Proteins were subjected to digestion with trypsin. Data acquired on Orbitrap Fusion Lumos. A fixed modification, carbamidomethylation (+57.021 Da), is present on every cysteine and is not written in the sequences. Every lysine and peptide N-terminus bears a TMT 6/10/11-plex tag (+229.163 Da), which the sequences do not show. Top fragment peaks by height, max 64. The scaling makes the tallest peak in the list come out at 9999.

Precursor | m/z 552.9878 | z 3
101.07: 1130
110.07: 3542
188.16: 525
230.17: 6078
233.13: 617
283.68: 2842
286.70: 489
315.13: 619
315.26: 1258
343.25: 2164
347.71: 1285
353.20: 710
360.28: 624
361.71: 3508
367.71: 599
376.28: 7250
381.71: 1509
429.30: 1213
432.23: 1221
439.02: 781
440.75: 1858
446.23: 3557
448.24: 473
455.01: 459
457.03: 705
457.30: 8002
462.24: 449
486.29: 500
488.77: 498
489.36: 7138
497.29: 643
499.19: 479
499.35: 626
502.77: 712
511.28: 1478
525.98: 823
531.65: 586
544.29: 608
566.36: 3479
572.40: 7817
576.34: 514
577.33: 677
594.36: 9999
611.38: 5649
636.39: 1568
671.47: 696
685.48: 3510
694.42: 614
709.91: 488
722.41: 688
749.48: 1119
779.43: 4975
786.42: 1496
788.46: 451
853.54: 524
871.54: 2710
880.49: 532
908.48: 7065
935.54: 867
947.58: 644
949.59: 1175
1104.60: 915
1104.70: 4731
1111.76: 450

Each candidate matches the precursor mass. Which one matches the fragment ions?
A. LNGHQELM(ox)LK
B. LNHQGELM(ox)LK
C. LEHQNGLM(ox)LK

B. The counts of b and y ions that match are 9 for A, 13 for B and 7 for C.

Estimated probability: 99%
Assignments: 101.07 is imm(Q); 110.07 is imm(H); 230.17 is intact tag; 315.13 is int(QGE); 315.26 is a1; 343.25 is b1; 353.20 is b4-NH3++; 361.71 is b4++; 376.28 is y1; 381.71 is b5-NH3++; 429.30 is a2; 446.23 is b6-NH3++; 457.30 is b2; 489.36 is y2; 502.77 is b7-NH3++; 511.28 is b7++; 531.65 is parent-CH4SO+++; 566.36 is a3; 572.40 is y3-CH4SO; 576.34 is b3-H2O; 577.33 is b3-NH3; 594.36 is b3; 636.39 is y3; 685.48 is y4-CH4SO; 694.42 is a4; 722.41 is b4; 749.48 is y4; 779.43 is b5; 871.54 is y6-CH4SO; 880.49 is a6; 908.48 is b6; 935.54 is y6; 1104.60 is b8-CH4SO